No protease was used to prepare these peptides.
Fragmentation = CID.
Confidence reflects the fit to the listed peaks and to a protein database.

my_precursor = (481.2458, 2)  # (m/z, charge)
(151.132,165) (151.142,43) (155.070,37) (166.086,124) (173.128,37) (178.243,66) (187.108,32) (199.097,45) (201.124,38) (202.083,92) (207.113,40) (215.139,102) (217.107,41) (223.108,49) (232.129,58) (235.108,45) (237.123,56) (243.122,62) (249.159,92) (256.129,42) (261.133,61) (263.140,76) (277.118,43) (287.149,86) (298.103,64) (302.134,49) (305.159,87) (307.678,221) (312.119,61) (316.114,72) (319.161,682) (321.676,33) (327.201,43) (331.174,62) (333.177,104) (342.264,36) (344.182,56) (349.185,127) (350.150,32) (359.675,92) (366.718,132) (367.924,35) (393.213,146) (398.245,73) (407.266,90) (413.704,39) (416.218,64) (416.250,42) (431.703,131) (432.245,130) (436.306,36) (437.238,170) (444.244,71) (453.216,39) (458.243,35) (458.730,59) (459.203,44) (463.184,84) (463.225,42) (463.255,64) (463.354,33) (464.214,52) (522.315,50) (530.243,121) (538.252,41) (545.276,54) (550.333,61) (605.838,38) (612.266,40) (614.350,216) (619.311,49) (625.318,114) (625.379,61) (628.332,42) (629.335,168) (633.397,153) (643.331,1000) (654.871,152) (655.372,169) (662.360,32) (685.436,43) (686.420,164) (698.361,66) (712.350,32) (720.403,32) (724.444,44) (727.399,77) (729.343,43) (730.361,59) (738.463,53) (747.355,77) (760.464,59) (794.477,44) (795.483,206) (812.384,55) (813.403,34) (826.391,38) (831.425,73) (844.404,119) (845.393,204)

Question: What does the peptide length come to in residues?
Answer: It contains 9 residues.

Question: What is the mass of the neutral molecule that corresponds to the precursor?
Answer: The m/z less the proton mass (1.00728), all multiplied by 2, is 960.477 Da.

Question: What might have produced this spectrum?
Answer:
#1 TLEDALSNV (99%)

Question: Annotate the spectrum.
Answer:
232.13 → y2 +NV
319.16 → y3 +S
432.25 → y4 +L
747.36 → y7 +EDA
215.14 → b2 +TL
344.18 → b3 +E
530.24 → b5 +DA
643.33 → b6 +L
730.36 → b7 +S
844.40 → b8 +N
302.13 → y3-NH3
729.34 → y7-H2O
625.32 → b6-H2O
712.35 → b7-H2O
826.39 → b8-H2O
298.10 → internal EDA-H2O
316.11 → internal EDA

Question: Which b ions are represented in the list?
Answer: b2, b3, b5, b6, b7 and b8.

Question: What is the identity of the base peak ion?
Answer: The identity of the m/z 643.331 peak is b6: the first 6 residues (TLEDAL), charge 1+.

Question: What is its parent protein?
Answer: Cytoplasmic FMR1-interacting protein 1 (CYFIP1, Q7L576), residues 6 to 14; number of other genes with the same peptide: 1.